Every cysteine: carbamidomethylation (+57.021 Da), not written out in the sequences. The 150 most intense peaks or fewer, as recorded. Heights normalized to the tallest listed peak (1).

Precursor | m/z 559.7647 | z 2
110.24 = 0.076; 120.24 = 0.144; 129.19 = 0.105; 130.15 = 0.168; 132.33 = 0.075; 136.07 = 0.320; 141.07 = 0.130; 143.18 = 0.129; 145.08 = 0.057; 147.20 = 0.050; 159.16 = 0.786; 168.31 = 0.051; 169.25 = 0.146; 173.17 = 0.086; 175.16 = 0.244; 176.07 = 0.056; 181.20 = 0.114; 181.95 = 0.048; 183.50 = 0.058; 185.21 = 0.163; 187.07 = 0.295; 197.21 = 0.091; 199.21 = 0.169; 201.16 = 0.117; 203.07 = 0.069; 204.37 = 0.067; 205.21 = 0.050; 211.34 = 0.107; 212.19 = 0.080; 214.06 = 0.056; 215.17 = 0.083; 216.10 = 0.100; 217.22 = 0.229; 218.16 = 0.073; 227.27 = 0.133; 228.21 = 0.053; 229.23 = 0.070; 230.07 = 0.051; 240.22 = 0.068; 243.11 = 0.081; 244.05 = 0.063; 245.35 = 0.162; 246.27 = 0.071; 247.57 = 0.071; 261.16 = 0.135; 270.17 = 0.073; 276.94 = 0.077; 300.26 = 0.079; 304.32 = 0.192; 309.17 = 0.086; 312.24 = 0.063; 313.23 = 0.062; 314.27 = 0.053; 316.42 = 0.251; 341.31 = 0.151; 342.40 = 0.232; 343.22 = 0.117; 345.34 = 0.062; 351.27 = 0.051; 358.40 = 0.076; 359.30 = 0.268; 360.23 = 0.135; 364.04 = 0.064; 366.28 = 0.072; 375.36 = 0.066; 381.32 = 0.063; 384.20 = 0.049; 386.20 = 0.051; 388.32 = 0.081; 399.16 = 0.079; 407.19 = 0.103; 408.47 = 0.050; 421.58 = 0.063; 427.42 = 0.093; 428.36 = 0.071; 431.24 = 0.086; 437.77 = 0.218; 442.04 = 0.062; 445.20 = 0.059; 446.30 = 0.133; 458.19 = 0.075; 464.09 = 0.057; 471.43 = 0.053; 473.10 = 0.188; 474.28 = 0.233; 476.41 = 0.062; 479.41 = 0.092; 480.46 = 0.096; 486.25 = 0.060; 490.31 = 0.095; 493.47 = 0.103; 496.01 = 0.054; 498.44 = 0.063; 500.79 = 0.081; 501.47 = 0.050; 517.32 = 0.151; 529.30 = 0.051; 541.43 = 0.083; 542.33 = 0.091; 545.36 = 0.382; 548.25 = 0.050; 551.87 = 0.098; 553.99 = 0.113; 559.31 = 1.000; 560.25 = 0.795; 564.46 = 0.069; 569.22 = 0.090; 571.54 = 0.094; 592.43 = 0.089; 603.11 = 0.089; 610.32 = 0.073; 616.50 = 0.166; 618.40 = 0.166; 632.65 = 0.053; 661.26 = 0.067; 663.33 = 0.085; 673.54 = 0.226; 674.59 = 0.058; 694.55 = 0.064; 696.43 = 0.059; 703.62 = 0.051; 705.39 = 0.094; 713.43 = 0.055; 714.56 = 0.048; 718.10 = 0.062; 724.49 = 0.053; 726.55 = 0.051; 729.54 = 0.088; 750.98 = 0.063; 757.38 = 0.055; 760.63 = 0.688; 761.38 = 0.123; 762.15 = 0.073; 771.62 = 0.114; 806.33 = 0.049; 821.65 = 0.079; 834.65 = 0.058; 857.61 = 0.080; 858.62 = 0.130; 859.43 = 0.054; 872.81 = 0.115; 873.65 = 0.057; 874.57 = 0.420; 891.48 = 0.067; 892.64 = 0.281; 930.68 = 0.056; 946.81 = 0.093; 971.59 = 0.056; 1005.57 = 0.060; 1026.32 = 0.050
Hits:
  DGWSQADALR, probability 0.99
Modifications: none
Molecular formula: C47H71N15O17
Monoisotopic mass: 1117.5152 Da
Share of listed intensity explained: 18%
Backbone bonds with an ion: 6 of 9
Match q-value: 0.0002
Taxon: Deinococcus radiodurans
Assigned peaks: 159.16 (immonium W); 760.63 (y7); 545.36 (y5); 359.30 (y3 or b3); 175.16 (y1); 474.28 (y4); 673.54 (y6); 341.31 (b3-18 or y3-18); 446.30 (b4); 173.17 (b2); 674.59 (y6 M+1); 145.08 (a2)

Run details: The sample was sourced from Deinococcus radiodurans R1 = ATCC 13939 = DSM 20539. The study searches for proteins in Deinococcus radiodurans that preferentially bind RNA carrying the oxidative lesion 8-oxoG. Whole-cell lysates were pulled down with biotinylated RNA oligonucleotides carrying 8-oxoG or unmodified guanine, and the bound proteins were identified by LC-MS/MS and compared between the two baits. Sample conditions: strain: R1 (ATCC 13939); material: whole-cell lysate; genotype: wild type; treatment: 8-oxoG-modified RNA bait; medium: TGY; time: harvested at OD600 0.8; extract: RNA affinity pull-down eluate. Digestion protease: trypsin. Note that fragmentation was by HCD. MS2 resolution: low (0.5 m/z tolerance).